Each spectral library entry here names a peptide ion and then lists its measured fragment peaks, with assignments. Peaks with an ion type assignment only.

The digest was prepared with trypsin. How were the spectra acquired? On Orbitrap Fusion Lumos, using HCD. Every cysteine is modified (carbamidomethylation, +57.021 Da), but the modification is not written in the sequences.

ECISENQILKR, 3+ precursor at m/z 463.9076
{133.042, 3} <immonium C(cam)>;{173.128, 6} <internal-IS-CO>;{175.118, 29} <y1>;{183.112, 4} <internal-IS-H2O>;
{189.086, 24} <internal-SE-CO>;{199.071, 4} <internal-SE-H2O>;{201.123, 8} <internal-IS>;{217.081, 20} <internal-SE>;
{226.081, 8} <internal-EN-H2O>;{242.185, 2} <internal-LK>;{243.108, 13} <internal-NQ>;{244.091, 3} <internal-EN>;
{246.126, 19} <internal-CI-CO>;{262.085, 4} <a2>;{272.069, 49} <b2-H2O>;{274.121, 2} <internal-CI>;
{286.187, 4} <y2-NH3>;{290.080, 14} <b2>;{303.213, 20} <y2>;{313.113, 3} <internal-SEN-H2O>;
{320.710, 7} <y5-NH3++>;{329.223, 3} <y5++>;{331.124, 6} <internal-SEN>;{354.140, 5} <internal-ENQ-H2O>;
{356.192, 3} <internal-NQI>;{372.150, 3} <internal-ENQ>;{377.731, 8} <y6-NH3++>;{385.153, 4} <b3-H2O>;
{386.244, 26} <y6++>;{399.270, 4} <y3-NH3>;{403.164, 2} <b3>;{416.297, 60} <y3>;
{441.760, 15} <y7-H2O++>;{450.765, 13} <y7++>;{459.182, 12} <internal-SENQ>;{472.185, 4} <b4-H2O>;
{485.276, 6} <y8-H2O++>;{485.769, 12} <y8-NH3++>;{494.281, 100} <y8++>;{512.354, 3} <y4-NH3>;
{529.380, 56} <y4>;{542.313, 3} <y9-NH3++>;{550.823, 19} <y9++>;{630.838, 2} <y10++>;
{640.412, 10} <y5-NH3>;{657.438, 30} <y5>;{754.454, 22} <y6-NH3>;{771.480, 61} <y6>;
{882.513, 3} <y7-H2O>;{883.499, 6} <y7-NH3>;{900.522, 22} <y7>;{969.540, 3} <y8-H2O>;
{970.529, 10} <y8-NH3>;{987.554, 47} <y8>
ID confidence: secure, 99%

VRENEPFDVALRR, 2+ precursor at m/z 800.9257
{175.118, 29} <y1>;{239.149, 3} <b2-NH3>;{256.176, 2} <b2>;{385.218, 2} <b3>;
{440.296, 1} <internal-VALR>;{485.711, 2} <b8-NH3++>;{487.280, 1} <y8++>;{499.260, 2} <b4>;
{597.381, 3} <y5-NH3>;{600.307, 3} <y10-NH3++>;{611.275, 1} <b5-NH3>;{614.407, 15} <y5>;
{628.302, 11} <b5>;{664.338, 1} <y11-H2O++>;{673.342, 1} <y11++>;{713.872, 11} <b12++>;
{791.922, 44} <precursor-H2O++>;{792.417, 100} <precursor-NH3++>;{956.528, 3} <y8-NH3>;{970.416, 4} <b8-NH3>;
{973.552, 7} <y8>;{987.447, 30} <b8>;{1086.519, 1} <b9>;{1102.593, 1} <y9>;
{1157.554, 2} <b10>;{1216.636, 1} <y10>;{1270.637, 3} <b11>;{1328.660, 1} <y11-NH3>;
{1345.678, 2} <y11>;{1408.724, 1} <b12-H2O>;{1409.714, 4} <b12-NH3>;{1426.735, 22} <b12>
ID confidence: secure, 99%

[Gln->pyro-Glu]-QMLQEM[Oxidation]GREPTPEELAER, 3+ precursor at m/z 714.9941
{175.118, 17} <y1>;{199.106, 16} <internal-PT>;{242.149, 21} <internal-LQ>;{422.211, 40} <y7++>;
{488.279, 19} <y4>;{617.321, 36} <y5>;{683.837, 17} <y12-NH3++>;{692.341, 35} <y12++>;
{733.856, 20} <y13-CH4SO++>;{746.366, 27} <y6>;{765.857, 33} <y13++>;{830.383, 15} <y14++>;
{843.416, 100} <y7>;{1041.512, 20} <y9>;{1300.563, 16} <b11>
ID confidence: secure, 99%